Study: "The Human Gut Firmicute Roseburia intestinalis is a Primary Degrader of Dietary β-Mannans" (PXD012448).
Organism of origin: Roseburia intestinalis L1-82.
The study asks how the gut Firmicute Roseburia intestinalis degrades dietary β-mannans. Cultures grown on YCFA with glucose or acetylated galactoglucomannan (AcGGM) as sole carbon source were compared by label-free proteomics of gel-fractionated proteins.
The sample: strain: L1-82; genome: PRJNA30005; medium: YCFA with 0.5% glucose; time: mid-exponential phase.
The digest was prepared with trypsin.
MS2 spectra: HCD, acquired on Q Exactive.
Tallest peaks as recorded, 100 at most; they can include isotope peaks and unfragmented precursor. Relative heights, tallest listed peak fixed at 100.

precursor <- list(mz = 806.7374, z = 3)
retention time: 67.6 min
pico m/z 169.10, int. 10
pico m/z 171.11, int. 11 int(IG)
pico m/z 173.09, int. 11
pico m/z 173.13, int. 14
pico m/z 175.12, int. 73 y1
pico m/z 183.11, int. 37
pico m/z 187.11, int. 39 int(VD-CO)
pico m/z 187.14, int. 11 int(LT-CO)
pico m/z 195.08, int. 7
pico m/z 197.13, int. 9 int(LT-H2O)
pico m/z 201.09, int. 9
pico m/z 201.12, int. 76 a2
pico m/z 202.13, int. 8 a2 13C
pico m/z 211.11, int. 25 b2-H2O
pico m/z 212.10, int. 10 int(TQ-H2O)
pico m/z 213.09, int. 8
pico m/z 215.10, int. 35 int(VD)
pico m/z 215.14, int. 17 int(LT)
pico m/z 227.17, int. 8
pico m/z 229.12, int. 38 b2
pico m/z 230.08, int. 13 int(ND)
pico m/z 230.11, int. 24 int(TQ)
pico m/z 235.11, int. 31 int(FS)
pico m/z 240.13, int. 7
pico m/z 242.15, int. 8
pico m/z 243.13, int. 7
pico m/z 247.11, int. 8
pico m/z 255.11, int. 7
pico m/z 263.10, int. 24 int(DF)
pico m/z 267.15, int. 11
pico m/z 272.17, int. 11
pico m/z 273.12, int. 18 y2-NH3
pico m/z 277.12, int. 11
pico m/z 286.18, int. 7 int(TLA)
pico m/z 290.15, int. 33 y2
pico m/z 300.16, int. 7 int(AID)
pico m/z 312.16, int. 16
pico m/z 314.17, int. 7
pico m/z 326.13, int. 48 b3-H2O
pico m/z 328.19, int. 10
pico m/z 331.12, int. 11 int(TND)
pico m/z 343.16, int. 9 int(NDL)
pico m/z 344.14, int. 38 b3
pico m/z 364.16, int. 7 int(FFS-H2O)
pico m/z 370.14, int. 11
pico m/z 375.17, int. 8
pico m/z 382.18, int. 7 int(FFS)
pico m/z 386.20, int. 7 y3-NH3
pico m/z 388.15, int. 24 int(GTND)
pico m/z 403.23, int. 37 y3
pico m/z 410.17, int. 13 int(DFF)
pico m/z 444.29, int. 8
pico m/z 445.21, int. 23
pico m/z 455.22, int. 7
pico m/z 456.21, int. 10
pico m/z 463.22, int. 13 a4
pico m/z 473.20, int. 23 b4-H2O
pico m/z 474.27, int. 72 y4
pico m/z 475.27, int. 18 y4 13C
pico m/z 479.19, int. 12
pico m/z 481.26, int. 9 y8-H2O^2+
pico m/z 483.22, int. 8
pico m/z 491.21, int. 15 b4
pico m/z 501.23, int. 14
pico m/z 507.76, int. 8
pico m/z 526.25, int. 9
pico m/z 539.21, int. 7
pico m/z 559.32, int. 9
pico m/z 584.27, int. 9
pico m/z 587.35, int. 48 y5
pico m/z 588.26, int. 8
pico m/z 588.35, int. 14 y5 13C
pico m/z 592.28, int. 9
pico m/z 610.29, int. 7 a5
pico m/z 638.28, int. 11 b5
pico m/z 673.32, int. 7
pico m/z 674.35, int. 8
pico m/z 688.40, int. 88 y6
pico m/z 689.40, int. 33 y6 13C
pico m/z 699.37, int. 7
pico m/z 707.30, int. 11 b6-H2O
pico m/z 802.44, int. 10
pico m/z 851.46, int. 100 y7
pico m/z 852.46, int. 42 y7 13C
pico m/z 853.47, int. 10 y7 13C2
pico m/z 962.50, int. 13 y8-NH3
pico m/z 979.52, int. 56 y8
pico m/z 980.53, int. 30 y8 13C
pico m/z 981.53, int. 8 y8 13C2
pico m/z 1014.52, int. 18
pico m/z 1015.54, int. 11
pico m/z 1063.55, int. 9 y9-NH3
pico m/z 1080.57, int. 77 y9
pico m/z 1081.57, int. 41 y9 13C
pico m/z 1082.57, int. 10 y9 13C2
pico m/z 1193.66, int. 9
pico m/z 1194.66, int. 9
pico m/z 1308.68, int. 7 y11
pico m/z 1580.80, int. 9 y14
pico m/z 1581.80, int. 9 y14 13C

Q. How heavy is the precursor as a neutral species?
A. 2417.190 Da, found by subtracting 1.00728 from the m/z and multiplying the difference by 3.

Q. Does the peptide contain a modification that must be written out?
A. None to report.

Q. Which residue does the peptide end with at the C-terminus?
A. Arginine, symbol R.

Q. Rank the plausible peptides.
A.
* EVDFFSIGTNDLTQYTLAIDR	99%

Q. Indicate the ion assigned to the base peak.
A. Ion: y7. m/z: 851.46. Corresponds to the last 7 residues (YTLAIDR), charge 1+.